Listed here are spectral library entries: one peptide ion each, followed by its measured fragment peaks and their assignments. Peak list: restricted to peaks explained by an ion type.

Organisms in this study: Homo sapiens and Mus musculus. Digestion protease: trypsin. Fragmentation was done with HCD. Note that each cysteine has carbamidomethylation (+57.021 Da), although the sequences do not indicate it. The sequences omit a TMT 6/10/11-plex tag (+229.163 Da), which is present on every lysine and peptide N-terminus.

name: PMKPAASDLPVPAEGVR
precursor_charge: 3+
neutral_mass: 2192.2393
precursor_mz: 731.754
peak_mz: [169.096, 175.118, 230.169, 298.139, 331.208, 355.160, 408.264, 458.264, 492.308, 527.826, 562.338, 611.316, 628.344, 628.858, 685.400, 724.919, 733.926, 783.462, 815.519, 824.461, 937.546, 1139.609, 1256.704, 1378.732]
h: [60, 157, 999, 54, 169, 45, 153, 65, 96, 71, 57, 75, 257, 768, 209, 57, 82, 72, 49, 292, 284, 50, 53, 169]
label: ["PA internal", "y(1)", "intact tag", "PAE internal", "y(3)", "PAEG internal", "b(3)²⁺", "b(2)", "b(5)²⁺", "b(6)²⁺", "b(7)-H2O²⁺", "y(6)-NH3", "y(6)", "b(8)²⁺", "b(9)²⁺", "b(10)-H2O²⁺", "b(10)²⁺", "b(11)²⁺", "b(3)", "y(8)", "y(9)", "y(11)", "b(8)", "y(14)"]
Match probability: 99%

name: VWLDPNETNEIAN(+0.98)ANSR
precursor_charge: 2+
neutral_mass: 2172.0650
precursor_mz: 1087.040
peak_mz: [175.119, 212.103, 230.170, 244.091, 245.123, 262.150, 301.243, 329.238, 341.146, 447.230, 487.321, 515.317, 562.255, 600.403, 628.404, 633.292, 685.273, 743.427, 746.377, 1090.509, 1430.643, 1545.675, 1658.749]
h: [70, 63, 755, 44, 43, 129, 345, 591, 62, 746, 92, 432, 66, 65, 128, 46, 70, 917, 99, 122, 999, 67, 48]
label: ["y(1)", "PN internal", "intact tag", "NE internal", "y(2)-NH3", "y(2)", "a(1)", "b(1)", "PNE internal", "y(4)", "a(2)", "b(2)", "y(5)", "a(3)", "b(3)", "y(6)", "PNETNE internal", "b(4)", "y(7)", "y(10)", "y(13)", "y(14)", "y(15)"]
Match probability: 95%

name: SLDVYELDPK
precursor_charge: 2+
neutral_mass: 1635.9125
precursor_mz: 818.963
peak_mz: [230.169, 289.206, 317.201, 376.274, 430.284, 473.327, 545.311, 588.354, 616.381, 644.381, 701.433, 807.441, 810.451, 936.484, 993.536, 1049.573, 1164.598]
h: [339, 36, 75, 121, 56, 999, 324, 24, 17, 114, 27, 49, 26, 65, 18, 24, 135]
label: ["intact tag", "a(1)", "b(1)", "y(1)", "b(2)", "y(2)", "b(3)", "y(3)", "a(4)", "b(4)", "y(4)", "b(5)", "precursor-NH3²⁺", "b(6)", "y(6)", "b(7)", "b(8)"]
Match probability: 99%